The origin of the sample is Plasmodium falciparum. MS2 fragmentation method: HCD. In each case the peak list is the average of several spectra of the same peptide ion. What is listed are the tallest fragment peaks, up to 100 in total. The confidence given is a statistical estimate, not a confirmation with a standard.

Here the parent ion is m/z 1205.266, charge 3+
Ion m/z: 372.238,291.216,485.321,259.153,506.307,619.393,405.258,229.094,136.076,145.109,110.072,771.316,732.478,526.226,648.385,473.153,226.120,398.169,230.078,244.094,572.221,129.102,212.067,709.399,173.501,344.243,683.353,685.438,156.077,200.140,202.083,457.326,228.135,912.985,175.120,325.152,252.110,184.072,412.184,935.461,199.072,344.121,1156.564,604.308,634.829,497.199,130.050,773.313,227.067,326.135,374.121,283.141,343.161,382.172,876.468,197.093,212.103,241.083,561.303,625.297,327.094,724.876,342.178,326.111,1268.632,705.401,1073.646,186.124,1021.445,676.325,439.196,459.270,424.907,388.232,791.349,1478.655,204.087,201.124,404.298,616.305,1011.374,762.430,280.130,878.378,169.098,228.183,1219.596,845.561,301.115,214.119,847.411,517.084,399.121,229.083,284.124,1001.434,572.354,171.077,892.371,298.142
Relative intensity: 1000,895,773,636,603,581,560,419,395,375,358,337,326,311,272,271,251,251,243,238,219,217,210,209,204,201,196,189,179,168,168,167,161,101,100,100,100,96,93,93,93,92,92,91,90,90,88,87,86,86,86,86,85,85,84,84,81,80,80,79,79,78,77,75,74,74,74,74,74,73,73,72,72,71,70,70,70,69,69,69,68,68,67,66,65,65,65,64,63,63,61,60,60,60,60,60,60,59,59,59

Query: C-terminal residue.
Lysine, written K.

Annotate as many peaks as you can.
372.238,b2
291.216,y1
485.321,b3
259.153,b1
506.307,y3
619.393,y4
405.258,y2
229.094,internal-NN
136.076,Imm-Y
145.109,cleaved tag
110.072,Imm-H
732.478,y5
648.385,b4
230.078,internal-ND
344.243,a2
200.140,internal-NI-CO
202.083,internal-NS
457.326,a3
228.135,internal-NI
912.985,y15++
252.110,internal-NH
184.072,internal-NS-H2O
344.121,internal-NND
876.468,b6
342.178,internal-NNI
1073.646,y8
388.232,y2-NH3
762.430,b5
1219.596,b9
845.561,y6

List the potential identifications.
[iTRAQ4plex]-NIIYNNNNDDNNINHNNSEGINNIILTNK[iTRAQ4plex] (high, 99%)

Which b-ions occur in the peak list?
b1, b2, b3, b4, b5, b6 and b9.

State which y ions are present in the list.
y1, y2, y3, y4, y5, y6, y8 and y15.

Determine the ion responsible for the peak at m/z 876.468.
You are looking at b6 at m/z 876.468, which corresponds to the first 6 residues (NIIYNN), charge 1+.